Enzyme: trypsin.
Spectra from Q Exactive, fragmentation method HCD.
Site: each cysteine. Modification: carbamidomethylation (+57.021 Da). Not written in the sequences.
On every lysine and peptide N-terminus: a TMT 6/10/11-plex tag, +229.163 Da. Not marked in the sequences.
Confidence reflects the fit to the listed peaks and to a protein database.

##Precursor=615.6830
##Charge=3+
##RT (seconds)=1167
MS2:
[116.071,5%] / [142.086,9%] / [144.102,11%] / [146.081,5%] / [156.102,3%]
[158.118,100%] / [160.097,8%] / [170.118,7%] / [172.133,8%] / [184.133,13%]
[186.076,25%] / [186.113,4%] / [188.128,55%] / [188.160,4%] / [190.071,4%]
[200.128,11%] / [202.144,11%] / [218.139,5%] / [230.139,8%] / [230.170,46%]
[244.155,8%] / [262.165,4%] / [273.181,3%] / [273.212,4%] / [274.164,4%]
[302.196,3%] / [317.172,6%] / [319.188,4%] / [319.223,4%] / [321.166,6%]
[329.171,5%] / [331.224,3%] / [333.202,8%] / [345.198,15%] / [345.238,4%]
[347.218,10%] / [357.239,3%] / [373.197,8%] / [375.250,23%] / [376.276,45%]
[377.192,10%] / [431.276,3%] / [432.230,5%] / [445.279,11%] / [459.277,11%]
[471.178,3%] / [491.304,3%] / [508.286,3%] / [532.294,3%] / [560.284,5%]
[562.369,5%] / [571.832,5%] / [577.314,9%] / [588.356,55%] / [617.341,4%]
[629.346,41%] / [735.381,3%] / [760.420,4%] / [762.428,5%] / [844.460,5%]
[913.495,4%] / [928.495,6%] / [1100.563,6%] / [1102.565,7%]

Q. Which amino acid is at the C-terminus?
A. That is lysine (K).

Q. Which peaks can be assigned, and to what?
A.
| m/z | ion |
|---|---|
| 376.28 | y1 +K |
| 491.30 | y2 +D |
| 588.36 | y3 +P |
| 928.50 | y6 +PQD |
| 345.20 | b1 +D |
| 432.23 | b2 +S |
| 560.28 | b3 +Q |
| 459.28 | b4^2+ +K |
| 571.83 | b6^2+ +PQ |
| 629.35 | b7^2+ +D |
| 735.38 | b9^2+ +PD |
| 532.29 | a3 |
| 230.17 | cleaved tag |

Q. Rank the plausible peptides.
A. DSQKPQDPDK
How sure: very high